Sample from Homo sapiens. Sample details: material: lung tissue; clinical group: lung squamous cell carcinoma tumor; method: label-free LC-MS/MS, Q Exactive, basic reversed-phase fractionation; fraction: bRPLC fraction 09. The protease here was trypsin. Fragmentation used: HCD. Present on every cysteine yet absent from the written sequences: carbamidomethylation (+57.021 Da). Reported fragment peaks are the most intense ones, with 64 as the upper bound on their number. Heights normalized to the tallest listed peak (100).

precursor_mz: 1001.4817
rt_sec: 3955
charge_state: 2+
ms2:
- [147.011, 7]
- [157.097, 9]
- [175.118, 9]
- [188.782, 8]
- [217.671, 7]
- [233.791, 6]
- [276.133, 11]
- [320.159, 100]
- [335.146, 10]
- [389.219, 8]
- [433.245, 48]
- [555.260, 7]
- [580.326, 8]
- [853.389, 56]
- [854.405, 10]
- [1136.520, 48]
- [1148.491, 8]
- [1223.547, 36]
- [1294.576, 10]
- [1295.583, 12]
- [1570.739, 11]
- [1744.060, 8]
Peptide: [+43.0058]-LYIFQASPADAGQYVCR, firm, 99%
Mods: carbamylation on the N-terminus
Monoisotopic mass: 2000.9414 Da
Mass error: +3.7 ppm
Intensity explained: 82%
Bond coverage: 9 of 16
Protein match: Basement membrane-specific heparan sulfate proteoglycan core protein (HSPG2, P98160)
Organism: Homo sapiens
Precursor neutral mass: 2000.949 Da
Order taken from the database: F4-Q5, P8-D10, A11-V15
Fragment ions:
ion	m/z
b2	320.159
y7	853.389
b3	433.245
y10	1136.520
y11	1223.547
y12 M+1	1295.583
internal FQ	276.133
y2	335.146
y12	1294.576
b1	157.097
y1	175.118
internal IFQ	389.219